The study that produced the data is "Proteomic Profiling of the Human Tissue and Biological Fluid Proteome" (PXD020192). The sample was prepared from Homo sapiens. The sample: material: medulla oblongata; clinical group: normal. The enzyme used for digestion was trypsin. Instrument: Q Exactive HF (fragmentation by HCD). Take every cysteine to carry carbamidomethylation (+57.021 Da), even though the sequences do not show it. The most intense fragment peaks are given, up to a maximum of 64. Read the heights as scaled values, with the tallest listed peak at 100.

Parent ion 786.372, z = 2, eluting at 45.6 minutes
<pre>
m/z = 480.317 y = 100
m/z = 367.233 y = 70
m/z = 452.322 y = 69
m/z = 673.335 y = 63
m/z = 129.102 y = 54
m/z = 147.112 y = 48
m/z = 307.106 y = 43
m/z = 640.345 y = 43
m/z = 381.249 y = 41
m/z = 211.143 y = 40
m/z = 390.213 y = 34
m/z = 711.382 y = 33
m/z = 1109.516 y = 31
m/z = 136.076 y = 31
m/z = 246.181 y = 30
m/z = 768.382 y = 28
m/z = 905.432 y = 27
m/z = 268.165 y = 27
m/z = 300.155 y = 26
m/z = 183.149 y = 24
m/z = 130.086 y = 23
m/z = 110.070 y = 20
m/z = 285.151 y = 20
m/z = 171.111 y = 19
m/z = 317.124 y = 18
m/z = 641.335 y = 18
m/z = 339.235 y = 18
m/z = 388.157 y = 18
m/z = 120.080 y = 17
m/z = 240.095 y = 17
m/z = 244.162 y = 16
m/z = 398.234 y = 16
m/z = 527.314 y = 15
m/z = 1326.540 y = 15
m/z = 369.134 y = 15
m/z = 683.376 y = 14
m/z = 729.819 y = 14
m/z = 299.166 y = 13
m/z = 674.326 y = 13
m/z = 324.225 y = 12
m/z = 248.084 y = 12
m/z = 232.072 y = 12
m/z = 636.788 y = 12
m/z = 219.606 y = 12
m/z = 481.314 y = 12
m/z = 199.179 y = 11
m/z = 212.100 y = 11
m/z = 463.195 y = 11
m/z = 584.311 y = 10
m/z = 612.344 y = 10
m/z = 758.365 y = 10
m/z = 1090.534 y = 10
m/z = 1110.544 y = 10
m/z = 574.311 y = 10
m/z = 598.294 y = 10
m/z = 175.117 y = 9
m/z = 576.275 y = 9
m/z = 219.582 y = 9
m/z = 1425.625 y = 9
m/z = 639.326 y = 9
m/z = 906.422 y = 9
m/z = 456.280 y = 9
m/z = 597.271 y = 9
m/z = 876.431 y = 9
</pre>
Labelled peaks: 147.112: y1, 246.181: y2, 639.326: y5, 768.382: y6, 905.432: y7, 1109.516: y9, 636.788: y10++, 729.819: y12++, 171.111: b2, 300.155: b3, 1326.540: b11, 1425.625: b12, 129.102: y1-H2O, 130.086: y1-NH3, 110.070: Imm-H, 120.080: Imm-F, 136.076: Imm-Y
ID: LGEYGFHEYTEVK
Estimated probability: 99%
Modified residues: none
Calculated monoisotopic mass: 1570.7304 Da
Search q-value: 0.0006
Measured neutral mass: 1570.729 Da
Cleavage: one end was not made by the enzyme
Order taken from the database: G5-F6, Y9-E11